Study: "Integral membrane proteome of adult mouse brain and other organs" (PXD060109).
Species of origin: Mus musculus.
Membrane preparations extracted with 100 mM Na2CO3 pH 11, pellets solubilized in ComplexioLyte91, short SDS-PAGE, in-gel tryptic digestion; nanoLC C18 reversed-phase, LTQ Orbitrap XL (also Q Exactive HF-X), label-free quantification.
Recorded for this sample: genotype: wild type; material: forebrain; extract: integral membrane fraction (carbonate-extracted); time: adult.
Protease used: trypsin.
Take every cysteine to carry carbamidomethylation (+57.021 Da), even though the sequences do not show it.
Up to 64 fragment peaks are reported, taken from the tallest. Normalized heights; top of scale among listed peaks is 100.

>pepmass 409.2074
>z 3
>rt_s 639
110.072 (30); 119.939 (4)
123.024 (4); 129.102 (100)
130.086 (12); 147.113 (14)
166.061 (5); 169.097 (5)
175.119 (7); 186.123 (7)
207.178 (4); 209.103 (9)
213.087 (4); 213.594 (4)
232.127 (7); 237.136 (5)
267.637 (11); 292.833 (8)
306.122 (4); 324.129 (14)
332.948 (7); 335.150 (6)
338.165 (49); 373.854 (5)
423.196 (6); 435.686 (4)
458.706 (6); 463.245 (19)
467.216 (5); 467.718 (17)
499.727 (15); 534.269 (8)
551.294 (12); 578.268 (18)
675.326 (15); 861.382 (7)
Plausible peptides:
* KVHADPDCRK [near certain, 99%]
Precursor error: -2.4 ppm | Bonds covered: 6 of 9 | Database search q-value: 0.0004 | Protein: PH and SEC7 domain-containing protein 1 (Psd, Q5DTT2) | Protein positions: 766-775 | Observed mass: 1224.600 Da
Fragment matches:
147.113,y_1
463.245,y_3
232.127,y_3²⁺
578.268,y_4
675.326,y_5
338.165,y_5²⁺
861.382,y_7
499.727,y_8²⁺
551.294,b_5
129.102,y_1-H2O
130.086,y_1-NH3
534.269,b_5-NH3
267.637,b_5-NH3²⁺
209.103,int. HA
213.087,int. DP
237.136,int. VH
324.129,int. HAD
423.196,int. VHAD
110.072,imm(H)